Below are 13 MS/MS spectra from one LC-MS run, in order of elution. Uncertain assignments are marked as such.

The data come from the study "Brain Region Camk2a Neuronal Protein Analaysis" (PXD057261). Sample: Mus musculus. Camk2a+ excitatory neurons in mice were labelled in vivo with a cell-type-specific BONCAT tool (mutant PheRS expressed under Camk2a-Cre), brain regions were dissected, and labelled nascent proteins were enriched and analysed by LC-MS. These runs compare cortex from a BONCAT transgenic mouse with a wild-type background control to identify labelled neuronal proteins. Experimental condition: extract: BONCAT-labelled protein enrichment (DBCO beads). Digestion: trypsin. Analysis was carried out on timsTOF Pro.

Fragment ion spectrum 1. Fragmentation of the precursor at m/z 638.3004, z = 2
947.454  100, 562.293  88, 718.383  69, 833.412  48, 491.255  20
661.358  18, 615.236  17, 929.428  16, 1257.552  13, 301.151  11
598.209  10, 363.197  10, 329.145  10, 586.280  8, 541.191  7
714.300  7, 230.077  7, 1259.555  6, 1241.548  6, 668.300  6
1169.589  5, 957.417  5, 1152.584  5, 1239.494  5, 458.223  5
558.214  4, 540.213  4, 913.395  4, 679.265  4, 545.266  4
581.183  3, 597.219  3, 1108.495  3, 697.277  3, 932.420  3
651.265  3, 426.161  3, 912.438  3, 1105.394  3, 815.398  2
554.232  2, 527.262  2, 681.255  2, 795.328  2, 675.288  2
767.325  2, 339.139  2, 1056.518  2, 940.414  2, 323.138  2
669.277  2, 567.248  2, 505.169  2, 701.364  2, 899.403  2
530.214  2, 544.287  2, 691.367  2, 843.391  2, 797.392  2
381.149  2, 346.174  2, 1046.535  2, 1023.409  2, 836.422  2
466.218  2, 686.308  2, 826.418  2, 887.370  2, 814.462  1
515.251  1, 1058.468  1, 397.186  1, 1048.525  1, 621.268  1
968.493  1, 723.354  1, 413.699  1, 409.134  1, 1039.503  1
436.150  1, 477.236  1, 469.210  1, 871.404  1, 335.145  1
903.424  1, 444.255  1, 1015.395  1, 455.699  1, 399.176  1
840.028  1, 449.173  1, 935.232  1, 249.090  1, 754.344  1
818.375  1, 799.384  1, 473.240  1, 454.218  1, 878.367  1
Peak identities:
230.08: b2
301.15: a3
329.15: b3
346.17: y3-NH3
363.20: y3
426.16: b4-NH3
473.24: y4-H2O
491.26: y4
515.25: y10-NH3^2
541.19: b5-NH3
544.29: y5-H2O
545.27: y5-NH3
558.21: b5
562.29: y5
597.22: b6-H2O
598.21: b6-NH3
615.24: b6
661.36: y6
686.31: a7
697.28: b7-NH3
701.36: y7-NH3
714.30: b7
718.38: y7
767.33: b8-H2O
815.40: y8-H2O
833.41: y8
913.40: b9
929.43: y9-H2O
947.45: y9
1046.54: y10
Possible sequences:
1) [Formyl]-SNVNDGVAQSTR: 70%
2) S[Formyl]NVNDGVAQSTR: 15%
3) other: 15%
The fragments leave the site open.
From protein: Triosephosphate isomerase (Tpi1, P17751)
Species: Mus musculus
Observed mass: 1274.586 Da

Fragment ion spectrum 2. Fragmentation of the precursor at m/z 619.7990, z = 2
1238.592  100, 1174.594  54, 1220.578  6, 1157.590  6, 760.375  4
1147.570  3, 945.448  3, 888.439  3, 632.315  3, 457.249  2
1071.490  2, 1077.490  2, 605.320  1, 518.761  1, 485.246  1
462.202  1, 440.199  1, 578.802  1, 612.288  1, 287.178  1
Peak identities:
457.25: a4
462.20: y4-NH3
485.25: b4
632.32: b5
760.38: b6
888.44: b7
945.45: b8
1238.59: prec
Possible sequences:
1) [Formyl]-RNSVFQQGM[Oxidation]K: 25%
2) RNS[Formyl]VFQQGM[Oxidation]K: 5%
3) other: 70%
The fragments leave the site open.
Observed mass: 1237.583 Da

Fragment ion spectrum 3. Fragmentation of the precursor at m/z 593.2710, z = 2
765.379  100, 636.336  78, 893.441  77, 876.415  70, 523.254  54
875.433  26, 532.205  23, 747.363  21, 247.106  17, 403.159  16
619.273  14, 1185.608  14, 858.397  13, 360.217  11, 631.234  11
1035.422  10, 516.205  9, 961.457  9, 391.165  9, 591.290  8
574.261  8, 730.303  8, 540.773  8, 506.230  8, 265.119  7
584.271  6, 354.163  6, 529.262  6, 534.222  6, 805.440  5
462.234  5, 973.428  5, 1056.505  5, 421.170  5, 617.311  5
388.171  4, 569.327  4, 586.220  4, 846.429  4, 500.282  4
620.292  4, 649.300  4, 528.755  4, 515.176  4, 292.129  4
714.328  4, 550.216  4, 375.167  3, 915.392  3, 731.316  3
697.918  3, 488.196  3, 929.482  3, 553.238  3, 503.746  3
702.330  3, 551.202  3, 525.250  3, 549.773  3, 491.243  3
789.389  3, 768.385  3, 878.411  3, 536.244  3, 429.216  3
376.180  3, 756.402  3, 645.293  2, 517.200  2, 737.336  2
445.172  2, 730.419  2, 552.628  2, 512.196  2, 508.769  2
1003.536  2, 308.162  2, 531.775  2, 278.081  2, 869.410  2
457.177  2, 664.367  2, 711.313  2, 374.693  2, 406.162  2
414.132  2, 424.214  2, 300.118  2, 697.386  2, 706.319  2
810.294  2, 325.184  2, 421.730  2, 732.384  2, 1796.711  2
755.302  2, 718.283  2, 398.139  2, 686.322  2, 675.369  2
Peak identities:
265.12: a2
278.08: internal M[Dioxidation]N
292.13: internal YQ
360.22: y3
391.17: internal LM[Dioxidation]N
403.16: b3-H2O
406.16: internal ELM[Dioxidation]
421.17: b3
506.23: y4-NH3
523.25: y4
528.76: y8^2
532.21: b4-H2O
534.22: internal QELM[Dioxidation]
550.22: b4
584.27: prec-H2O^2
636.34: y5
645.29: b5-H2O
747.36: y6-H2O
765.38: y6
875.43: y7-H2O
876.42: y7-NH3
893.44: y7
1056.51: y8
Possible sequences:
1) EYQELM[Dioxidation]NVK: 90%
Elemental formula: C50H80N12O19S
Theoretical neutral mass: 1184.5383 Da
Observed mass: 1184.527 Da

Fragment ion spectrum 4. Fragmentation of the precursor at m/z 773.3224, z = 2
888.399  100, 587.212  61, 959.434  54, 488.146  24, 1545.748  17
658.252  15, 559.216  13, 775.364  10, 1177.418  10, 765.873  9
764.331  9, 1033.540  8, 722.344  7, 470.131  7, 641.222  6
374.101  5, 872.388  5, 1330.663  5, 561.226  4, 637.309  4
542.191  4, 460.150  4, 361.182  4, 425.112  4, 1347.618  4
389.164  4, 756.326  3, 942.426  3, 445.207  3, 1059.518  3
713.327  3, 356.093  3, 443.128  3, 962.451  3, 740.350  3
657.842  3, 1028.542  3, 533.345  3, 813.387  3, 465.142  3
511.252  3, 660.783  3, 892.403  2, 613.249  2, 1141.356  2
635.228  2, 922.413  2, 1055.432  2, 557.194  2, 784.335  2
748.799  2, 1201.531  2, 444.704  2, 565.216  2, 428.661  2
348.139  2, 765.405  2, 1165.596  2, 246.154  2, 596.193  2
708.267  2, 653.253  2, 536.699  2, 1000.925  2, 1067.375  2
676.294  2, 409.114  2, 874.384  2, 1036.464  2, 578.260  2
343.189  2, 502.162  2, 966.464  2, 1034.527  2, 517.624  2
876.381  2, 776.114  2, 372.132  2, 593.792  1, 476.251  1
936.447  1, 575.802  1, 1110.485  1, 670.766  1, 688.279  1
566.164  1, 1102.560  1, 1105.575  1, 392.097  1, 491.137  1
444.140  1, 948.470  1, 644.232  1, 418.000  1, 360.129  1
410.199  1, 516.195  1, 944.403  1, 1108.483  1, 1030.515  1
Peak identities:
246.15: y2
356.09: b3-H2O
361.18: y3
372.13: internal PNC[Carbamidomethyl]
374.10: b3
444.70: y8^2
460.15: a4
470.13: b4-H2O
488.15: b4
559.22: a5
578.26: y11-NH3^2
587.21: b5
637.31: y12^2
641.22: b6-NH3
658.25: b6
888.40: y8
959.43: y9
Possible sequences:
1) C[Pyro-carbamidomethyl]ETNVAPNC[Carbamidomethyl]GVDAR: 70%
2) other: 30%
Observed mass: 1544.630 Da

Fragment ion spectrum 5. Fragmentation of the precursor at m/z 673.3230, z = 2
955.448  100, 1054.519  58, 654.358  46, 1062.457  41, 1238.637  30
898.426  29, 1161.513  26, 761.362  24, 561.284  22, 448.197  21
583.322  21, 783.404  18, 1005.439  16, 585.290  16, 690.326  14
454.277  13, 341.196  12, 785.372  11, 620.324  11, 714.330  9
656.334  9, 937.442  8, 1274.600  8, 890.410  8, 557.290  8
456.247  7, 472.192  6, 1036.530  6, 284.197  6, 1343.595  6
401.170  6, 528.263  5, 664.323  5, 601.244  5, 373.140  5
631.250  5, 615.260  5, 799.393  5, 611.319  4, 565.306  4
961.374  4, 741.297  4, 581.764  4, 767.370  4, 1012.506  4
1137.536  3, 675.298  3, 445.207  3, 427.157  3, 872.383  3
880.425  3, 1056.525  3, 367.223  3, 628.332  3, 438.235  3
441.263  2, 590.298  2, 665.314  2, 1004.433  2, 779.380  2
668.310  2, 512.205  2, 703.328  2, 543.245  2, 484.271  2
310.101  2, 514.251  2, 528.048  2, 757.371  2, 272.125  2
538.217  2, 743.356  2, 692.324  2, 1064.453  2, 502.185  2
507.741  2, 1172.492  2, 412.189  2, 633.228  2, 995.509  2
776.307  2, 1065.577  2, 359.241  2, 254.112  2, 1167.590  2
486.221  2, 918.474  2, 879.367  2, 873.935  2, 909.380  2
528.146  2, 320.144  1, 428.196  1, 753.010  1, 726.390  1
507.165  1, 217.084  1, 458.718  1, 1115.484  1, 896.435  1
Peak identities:
272.13: internal VGD
284.20: b3
401.17: internal VGDE
438.24: b5-H2O
448.20: y3
456.25: b5
561.28: y4
585.29: b6
628.33: a7
656.33: b7
664.32: prec-H2O^2
690.33: y5
743.36: y6-H2O
757.37: a8
761.36: y6
767.37: b8-H2O
785.37: b8
872.38: y7-H2O
890.41: y7
1005.44: y8
1062.46: y9
1161.51: y10
1274.60: y11
Possible sequences:
1) ALVGDEAELP[Oxidation]C[Carbamidomethyl]R: 70%
2) other: 30%
Observed mass: 1344.631 Da

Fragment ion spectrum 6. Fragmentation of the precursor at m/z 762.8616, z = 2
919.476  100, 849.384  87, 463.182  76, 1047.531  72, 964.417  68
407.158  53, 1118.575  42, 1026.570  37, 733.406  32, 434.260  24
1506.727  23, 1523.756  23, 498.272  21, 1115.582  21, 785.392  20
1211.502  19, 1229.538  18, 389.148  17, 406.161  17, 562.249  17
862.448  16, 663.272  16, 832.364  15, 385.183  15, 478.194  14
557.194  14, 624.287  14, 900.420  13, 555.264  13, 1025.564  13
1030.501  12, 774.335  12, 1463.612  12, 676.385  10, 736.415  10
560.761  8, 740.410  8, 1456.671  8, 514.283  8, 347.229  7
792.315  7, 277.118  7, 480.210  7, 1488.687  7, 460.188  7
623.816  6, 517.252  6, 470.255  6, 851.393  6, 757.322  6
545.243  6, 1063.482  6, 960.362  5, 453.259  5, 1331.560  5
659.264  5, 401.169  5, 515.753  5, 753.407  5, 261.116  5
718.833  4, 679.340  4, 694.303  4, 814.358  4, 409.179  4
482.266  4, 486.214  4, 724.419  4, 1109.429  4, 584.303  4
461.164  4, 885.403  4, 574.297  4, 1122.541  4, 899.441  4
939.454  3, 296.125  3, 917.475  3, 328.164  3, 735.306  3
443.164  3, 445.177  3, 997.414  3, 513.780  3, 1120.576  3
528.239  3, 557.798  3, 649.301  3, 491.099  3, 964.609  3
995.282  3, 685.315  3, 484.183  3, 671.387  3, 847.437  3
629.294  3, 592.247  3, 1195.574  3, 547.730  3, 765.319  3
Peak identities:
328.16: internal QAQ
347.23: y3
385.18: internal QAQG
389.15: b3-H2O
407.16: b3
434.26: y4
460.19: b4-H2O
461.16: b4-NH3
478.19: b4
515.75: y10-NH3^2
623.82: y12^2
663.27: b6
676.39: y6
733.41: y7
792.32: b7
862.45: y8
919.48: y9
960.36: b9-H2O
1030.50: y10-NH3
1047.53: y10
1118.58: y11
Possible sequences:
1) [Formyl]-SYQAQGEGEISLSK: 75%
2) S[Formyl]YQAQGEGEISLSK: 10%
3) other: 15%
The fragments leave the site open.
From protein: SH3 and multiple ankyrin repeat domains protein 1 (Shank1, D3YZU1)
Species: Mus musculus
Observed mass: 1523.709 Da

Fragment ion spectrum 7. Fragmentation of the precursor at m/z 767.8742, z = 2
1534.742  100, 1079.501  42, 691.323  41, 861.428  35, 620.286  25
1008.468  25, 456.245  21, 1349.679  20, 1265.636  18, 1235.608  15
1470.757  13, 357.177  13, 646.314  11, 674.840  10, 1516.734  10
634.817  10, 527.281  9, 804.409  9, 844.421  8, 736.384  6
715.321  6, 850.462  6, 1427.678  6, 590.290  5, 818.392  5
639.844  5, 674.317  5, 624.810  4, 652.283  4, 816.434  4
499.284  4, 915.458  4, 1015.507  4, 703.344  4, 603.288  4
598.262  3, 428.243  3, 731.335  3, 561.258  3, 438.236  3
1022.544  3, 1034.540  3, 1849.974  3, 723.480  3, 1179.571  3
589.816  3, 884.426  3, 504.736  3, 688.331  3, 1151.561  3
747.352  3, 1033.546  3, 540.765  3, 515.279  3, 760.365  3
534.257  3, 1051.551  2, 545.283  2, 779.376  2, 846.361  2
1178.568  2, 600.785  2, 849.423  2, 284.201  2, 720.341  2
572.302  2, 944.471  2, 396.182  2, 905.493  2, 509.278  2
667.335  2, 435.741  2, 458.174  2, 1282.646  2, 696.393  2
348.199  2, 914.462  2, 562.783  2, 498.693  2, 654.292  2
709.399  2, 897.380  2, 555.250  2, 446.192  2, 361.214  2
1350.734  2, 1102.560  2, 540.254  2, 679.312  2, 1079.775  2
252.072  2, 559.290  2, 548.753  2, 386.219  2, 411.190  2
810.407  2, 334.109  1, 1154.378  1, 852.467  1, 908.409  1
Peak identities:
357.18: b4
438.24: b5-H2O
456.25: b5
499.28: a6
504.74: y10^2
527.28: b6
540.25: y11^2
620.29: y6
667.34: b8-CH4SO
674.32: b7
674.84: y14^2
691.32: y7
703.34: a8
731.34: b8
804.41: y8
844.42: b9
861.43: y9
915.46: b10
944.47: y10-CH4SO
1008.47: y10
1015.51: y11-CH4SO
1079.50: y11
1178.57: y12
1179.57: y12 isotope
1534.74: prec
Possible sequences:
1) ADIGVAM[Oxidation]GIAGSDVS[Formyl]K: 65%
2) ADIGVAM[Oxidation]GIAGS[Formyl]DVSK: 20%
3) other: 15%
The fragments leave the site open.
From protein: Sodium/potassium-transporting ATPase subunit alpha-3 (Atp1a3, Q6PIC6)
Species: Mus musculus
Observed mass: 1533.734 Da

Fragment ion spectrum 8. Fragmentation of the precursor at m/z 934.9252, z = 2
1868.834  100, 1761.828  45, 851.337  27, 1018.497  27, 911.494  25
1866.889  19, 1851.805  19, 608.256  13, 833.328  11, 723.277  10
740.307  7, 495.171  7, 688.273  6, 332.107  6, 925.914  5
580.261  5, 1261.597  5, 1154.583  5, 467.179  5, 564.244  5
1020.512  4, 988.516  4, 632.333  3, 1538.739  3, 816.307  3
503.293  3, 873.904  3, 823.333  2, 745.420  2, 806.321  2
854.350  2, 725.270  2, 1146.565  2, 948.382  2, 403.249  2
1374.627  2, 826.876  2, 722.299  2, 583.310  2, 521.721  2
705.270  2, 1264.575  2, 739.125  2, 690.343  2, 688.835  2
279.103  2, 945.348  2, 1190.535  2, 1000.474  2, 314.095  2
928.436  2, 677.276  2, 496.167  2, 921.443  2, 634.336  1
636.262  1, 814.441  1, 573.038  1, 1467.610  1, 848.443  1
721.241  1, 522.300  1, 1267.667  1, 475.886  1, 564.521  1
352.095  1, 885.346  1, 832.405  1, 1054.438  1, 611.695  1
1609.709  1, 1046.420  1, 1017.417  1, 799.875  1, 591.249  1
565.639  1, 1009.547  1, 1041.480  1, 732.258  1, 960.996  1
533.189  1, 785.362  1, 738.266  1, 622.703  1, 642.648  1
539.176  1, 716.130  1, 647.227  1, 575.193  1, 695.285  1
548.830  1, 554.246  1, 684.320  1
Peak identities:
314.10: b3-H2O
332.11: b3
467.18: a4
495.17: b4
503.29: y4
580.26: a5
608.26: b5
632.33: y5
695.29: a6
705.27: b6-H2O
723.28: b6
745.42: y6
826.88: y13^2
833.33: b7-H2O
851.34: b7
925.91: prec-H2O^2
1000.47: y8-H2O
1018.50: y8
1146.57: y9
1261.60: y10
1467.61: b12
1868.83: prec
Possible sequences:
1) TDDYLDQP[Oxidation]C[Carbamidomethyl]LETINR: 75%
2) other: 25%
Observed mass: 1867.836 Da

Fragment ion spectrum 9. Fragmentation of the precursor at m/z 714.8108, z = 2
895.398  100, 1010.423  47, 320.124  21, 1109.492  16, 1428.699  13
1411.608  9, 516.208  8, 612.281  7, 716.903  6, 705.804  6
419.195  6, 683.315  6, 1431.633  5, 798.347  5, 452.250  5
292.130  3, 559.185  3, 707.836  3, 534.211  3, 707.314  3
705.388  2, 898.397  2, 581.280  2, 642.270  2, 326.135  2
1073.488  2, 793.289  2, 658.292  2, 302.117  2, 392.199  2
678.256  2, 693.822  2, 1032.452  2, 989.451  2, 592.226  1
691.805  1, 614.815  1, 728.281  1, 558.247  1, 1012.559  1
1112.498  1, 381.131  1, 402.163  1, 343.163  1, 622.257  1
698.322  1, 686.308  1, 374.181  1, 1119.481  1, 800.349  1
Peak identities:
292.13: a2
302.12: b2-H2O
320.12: b2
343.16: internal QVD
402.16: b3-NH3
419.20: b3
452.25: y4
516.21: b4-H2O
612.28: y5
678.26: internal PDAC[Carbamidomethyl]FS
683.32: y6
705.80: prec-H2O^2
728.28: b6-H2O
798.35: y7
895.40: y8
1010.42: y9
1109.49: y10
Possible sequences:
1) [Formyl]-YQVDPDAC[Carbamidomethyl]FSAK: 70%
2) other: 30%
Observed mass: 1427.607 Da

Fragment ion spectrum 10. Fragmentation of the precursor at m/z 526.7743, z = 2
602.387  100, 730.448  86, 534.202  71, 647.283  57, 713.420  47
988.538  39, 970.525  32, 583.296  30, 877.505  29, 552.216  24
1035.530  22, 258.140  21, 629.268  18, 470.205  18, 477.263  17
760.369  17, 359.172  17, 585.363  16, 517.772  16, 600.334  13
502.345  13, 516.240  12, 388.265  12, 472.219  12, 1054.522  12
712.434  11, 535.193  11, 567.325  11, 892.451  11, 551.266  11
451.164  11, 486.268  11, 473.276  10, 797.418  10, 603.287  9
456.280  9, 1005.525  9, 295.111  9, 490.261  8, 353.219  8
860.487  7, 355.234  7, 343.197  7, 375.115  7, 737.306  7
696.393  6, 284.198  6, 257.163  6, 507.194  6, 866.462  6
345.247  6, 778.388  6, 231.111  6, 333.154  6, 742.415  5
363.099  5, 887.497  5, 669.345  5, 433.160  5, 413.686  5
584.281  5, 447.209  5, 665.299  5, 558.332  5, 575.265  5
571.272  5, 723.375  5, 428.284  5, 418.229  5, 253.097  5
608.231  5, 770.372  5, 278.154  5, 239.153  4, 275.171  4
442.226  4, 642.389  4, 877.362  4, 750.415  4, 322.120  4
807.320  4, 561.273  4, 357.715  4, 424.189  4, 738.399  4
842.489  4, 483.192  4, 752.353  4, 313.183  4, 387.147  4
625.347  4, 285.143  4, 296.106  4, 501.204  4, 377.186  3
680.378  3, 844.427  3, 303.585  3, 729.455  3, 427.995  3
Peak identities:
257.16: y2-H2O
258.14: y2-NH3
275.17: y2
295.11: a2
343.20: internal QTL
355.23: internal LIQ
433.16: b3-H2O
451.16: b3
456.28: internal QTLI
517.77: prec-H2O^2
534.20: b4-H2O
535.19: b4-NH3
552.22: b4
585.36: y5-NH3
602.39: y5
647.28: b5-H2O
665.30: b5
712.43: y6-H2O
713.42: y6-NH3
730.45: y6
760.37: b6-H2O
778.39: b6
860.49: y7-NH3
877.51: y7
Possible sequences:
1) [Formyl]-M[Oxidation]FQTLIQK: 90%
Elemental formula: C47H77N11O14S
Theoretical neutral mass: 1051.5372 Da
From protein: ATP synthase F(0) complex subunit j, mitochondrial (Atp5mj, P56379)
Species: Mus musculus
Observed mass: 1051.534 Da

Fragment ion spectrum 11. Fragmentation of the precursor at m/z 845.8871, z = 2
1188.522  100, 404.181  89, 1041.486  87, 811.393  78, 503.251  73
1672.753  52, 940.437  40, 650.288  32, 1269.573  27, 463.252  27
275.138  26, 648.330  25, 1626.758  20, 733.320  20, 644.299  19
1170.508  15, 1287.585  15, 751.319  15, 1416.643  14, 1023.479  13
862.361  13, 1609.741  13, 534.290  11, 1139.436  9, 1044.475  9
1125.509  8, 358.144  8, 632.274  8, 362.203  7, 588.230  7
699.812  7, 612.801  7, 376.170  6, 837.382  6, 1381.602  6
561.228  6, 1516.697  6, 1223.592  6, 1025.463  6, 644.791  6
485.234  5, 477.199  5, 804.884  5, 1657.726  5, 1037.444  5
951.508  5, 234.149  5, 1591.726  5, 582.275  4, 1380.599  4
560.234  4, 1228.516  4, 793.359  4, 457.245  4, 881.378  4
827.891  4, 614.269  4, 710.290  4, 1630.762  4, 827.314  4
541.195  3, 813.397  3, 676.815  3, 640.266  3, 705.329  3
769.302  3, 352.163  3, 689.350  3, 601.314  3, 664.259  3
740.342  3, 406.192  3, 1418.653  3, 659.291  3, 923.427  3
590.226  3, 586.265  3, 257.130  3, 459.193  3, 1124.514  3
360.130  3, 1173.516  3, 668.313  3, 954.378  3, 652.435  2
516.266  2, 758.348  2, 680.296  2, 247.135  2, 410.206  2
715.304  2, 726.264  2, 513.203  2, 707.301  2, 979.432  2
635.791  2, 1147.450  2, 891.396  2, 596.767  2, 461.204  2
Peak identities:
234.15: y2
257.13: b2-H2O
275.14: b2
362.20: y3
404.18: b3
463.25: y4
477.20: internal EVM[Oxidation]T
485.23: b4-H2O
503.25: b4
534.29: y5
541.20: internal M[Oxidation]TEY
632.27: b5-H2O
635.79: y11-NH3^2
644.30: y11^2
648.33: y6
650.29: b5
699.81: y12-H2O^2
733.32: b6-H2O
758.35: y13^2
811.39: y7
837.38: prec-NH3^2
862.36: b7-H2O
940.44: y8
1023.48: y9-H2O
1041.49: y9
1170.51: y10-H2O
1188.52: y10
1223.59: y11-CH4SO
1228.52: b10
1269.57: y11-H2O
1287.59: y11
1416.64: y12
Possible sequences:
1) [Formyl]-FVEVM[Oxidation]TEYNATQSK: 85%
2) other: 15%
Elemental formula: C73H111N17O27S
Theoretical neutral mass: 1689.7556 Da
From protein: Syntaxin-1B (Stx1b, P61264)
Species: Mus musculus
Observed mass: 1689.760 Da

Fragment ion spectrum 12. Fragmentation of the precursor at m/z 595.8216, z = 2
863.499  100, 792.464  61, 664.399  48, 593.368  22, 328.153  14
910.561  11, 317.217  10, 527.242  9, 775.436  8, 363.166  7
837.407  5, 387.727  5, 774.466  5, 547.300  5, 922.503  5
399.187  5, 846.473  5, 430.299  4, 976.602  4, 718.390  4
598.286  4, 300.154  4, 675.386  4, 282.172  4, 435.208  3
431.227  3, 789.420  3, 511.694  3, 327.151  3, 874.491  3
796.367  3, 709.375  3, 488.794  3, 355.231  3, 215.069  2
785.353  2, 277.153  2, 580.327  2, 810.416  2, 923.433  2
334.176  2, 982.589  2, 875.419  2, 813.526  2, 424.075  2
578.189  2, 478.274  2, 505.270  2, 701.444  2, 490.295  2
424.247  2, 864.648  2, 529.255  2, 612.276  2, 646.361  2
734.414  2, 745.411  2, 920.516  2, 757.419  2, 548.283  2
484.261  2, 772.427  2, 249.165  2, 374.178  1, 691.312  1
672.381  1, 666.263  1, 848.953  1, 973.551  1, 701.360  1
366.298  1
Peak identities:
215.07: b2
277.15: internal YI
300.15: a3
317.22: y3
328.15: b3
334.18: internal YIG
363.17: internal QAY
399.19: b4
430.30: y4
488.79: y9^2
527.24: b5
593.37: y5
598.29: b6
664.40: y6
775.44: y7-NH3
792.46: y7
846.47: y8-NH3
863.50: y8
976.60: y9
Possible sequences:
1) [Formyl]-GEIAQAYIGLK: 90%
Elemental formula: C54H87N13O17
Theoretical neutral mass: 1189.6343 Da
From protein: Unconventional myosin-Va (Myo5a, Q99104)
Species: Mus musculus
Observed mass: 1189.629 Da

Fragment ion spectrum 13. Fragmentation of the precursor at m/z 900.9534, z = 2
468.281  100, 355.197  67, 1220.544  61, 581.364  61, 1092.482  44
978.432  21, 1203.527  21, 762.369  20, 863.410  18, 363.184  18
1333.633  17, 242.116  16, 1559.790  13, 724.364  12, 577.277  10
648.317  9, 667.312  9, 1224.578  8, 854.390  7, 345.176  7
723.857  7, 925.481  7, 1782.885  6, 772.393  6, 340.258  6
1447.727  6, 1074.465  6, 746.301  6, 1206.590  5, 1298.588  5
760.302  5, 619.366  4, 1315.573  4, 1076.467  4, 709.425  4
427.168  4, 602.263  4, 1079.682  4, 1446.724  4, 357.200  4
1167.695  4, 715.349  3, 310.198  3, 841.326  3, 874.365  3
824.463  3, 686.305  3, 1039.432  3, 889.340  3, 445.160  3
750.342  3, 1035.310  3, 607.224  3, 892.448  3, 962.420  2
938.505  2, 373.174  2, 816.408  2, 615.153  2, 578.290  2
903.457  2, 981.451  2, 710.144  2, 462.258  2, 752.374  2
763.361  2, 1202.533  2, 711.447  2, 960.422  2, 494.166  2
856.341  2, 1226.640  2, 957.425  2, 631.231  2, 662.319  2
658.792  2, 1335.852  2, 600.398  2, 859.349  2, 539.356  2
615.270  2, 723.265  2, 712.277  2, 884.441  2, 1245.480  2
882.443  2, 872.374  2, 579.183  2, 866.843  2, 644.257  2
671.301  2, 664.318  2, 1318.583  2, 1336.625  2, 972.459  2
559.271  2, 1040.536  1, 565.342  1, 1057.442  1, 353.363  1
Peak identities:
242.12: b3
340.26: internal LLL
345.18: y3-H2O
355.20: b4
363.18: y3
462.26: y4
468.28: b5
559.27: y5-H2O
577.28: y5
581.36: b6
602.26: y11-NH3^2
648.32: y6
658.79: y12-NH3^2
667.31: y12^2
709.43: b7
715.35: y13-NH3^2
723.86: y13^2
724.36: y13^2 isotope
762.37: y7
863.41: y8
892.45: prec-NH3^2
938.51: b9
960.42: y9-H2O
978.43: y9
1074.47: y10-H2O
1092.48: y10
1202.53: y11-H2O
1203.53: y11-NH3
1206.59: b12-H2O
1220.54: y11
1333.63: y12
1446.72: y13
1447.73: y13 isotope
1559.79: y14
Possible sequences:
1) [Formyl]-AAALLLQNDTNADVESK: 90%
Elemental formula: C75H125N21O30
Theoretical neutral mass: 1799.8901 Da
From protein: Ankyrin-3 (Ank3, G5E8K5)
Species: Mus musculus
Observed mass: 1799.892 Da